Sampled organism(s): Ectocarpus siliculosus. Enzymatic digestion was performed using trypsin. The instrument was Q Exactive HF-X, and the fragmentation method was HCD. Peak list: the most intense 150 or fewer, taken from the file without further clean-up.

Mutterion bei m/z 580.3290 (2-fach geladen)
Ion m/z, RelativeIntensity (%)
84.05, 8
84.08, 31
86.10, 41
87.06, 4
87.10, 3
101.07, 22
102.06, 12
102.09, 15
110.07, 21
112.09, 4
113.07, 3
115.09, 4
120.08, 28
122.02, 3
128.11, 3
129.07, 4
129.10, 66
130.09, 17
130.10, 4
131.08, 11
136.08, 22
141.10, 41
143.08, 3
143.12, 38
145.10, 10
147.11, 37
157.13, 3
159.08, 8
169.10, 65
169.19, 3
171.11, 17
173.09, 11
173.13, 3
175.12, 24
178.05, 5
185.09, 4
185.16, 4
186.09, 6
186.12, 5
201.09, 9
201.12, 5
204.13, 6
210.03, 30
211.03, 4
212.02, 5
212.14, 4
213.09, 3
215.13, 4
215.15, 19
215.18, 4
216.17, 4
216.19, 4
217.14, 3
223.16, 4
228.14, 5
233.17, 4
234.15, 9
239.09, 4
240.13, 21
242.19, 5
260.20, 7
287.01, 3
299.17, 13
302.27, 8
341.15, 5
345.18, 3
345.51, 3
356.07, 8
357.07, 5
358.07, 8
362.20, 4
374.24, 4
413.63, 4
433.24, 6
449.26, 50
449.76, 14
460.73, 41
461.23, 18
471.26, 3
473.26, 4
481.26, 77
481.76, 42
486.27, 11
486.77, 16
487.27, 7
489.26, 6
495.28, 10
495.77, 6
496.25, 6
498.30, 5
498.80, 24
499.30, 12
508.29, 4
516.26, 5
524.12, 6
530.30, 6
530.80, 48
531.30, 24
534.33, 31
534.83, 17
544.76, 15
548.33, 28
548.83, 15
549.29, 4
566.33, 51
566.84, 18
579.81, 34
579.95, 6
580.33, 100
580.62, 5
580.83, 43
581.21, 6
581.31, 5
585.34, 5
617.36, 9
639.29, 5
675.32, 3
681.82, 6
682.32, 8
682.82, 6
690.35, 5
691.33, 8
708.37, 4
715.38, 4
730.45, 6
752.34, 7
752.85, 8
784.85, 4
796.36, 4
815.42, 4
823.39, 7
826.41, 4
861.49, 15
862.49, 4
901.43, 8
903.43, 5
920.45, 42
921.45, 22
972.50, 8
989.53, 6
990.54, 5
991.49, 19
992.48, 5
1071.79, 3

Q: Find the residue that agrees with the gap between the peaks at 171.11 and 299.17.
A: Measured gap 128.06 versus residue mass 128.06: a match to glutamine (Q).

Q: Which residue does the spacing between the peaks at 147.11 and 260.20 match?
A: It works out to 113.09, which fits leucine or isoleucine (L/I) (residue mass 113.08).

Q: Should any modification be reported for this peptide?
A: None to report.

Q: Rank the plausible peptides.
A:
1) AVQMIKDNLK (prob. 0.98)

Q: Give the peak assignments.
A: 580.33 p(2+), 129.10 y1-H2O, 580.83 p(2+) 13C, 86.10 imm(L/I), 143.12 a2, 147.11 y1, 84.08 imm(K-NH3), 101.07 imm(Q), 171.11 b2, 130.09 y1-NH3, 486.77 y8-NH3(2+), 861.49 y7, 299.17 b3, 486.27 y8-H2O(2+), 495.28 y8(2+), 617.36 y5, 84.05 imm(Q-NH3), 487.27 y8-NH3(2+) 13C, 260.20 y2, 730.45 y6, 489.26 y4, 495.77 y8(2+) 13C, 242.19 y2-H2O, 862.49 y7 13C, 374.24 y3, 130.10 y1-H2O 13C, 87.06 imm(N), 471.26 y4-H2O, 87.10 imm(L/I) 13C
Probably mixed in: APAPDQFAQSK, charge 2, m/z 580.29; its peaks: 169.10 b2, 234.15 y2, 240.13 b3, 362.20 y3, 433.24 y4, 708.37 y6, 920.45 y8